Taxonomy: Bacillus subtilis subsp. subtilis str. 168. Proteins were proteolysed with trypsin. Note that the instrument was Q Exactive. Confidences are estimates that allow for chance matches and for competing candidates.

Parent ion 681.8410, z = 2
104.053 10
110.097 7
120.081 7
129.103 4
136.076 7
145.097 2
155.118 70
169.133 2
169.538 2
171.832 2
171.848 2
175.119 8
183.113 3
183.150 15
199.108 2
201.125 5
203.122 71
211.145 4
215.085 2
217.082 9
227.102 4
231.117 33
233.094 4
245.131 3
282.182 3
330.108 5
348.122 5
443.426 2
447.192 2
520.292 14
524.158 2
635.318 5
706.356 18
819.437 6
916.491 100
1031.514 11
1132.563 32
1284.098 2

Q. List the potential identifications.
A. VMTDPIADMLTR (confidence 99%)

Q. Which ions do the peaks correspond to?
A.
  104.053 immonium M
  175.119 y1
  183.150 PI-CO internal
  203.122 a2
  211.145 PI internal
  215.085 MT-H2O internal
  217.082 TD internal
  231.117 b2
  233.094 MT internal
  245.131 ML internal
  282.182 PIA internal
  348.122 MTD internal
  447.192 b4
  520.292 y4
  635.318 y5
  706.356 y6
  819.437 y7
  916.491 y8
  1031.514 y9
  1132.563 y10

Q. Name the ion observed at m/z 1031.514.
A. That peak, m/z 1031.514, is y9: the last 9 residues (DPIADMLTR), charge 1+.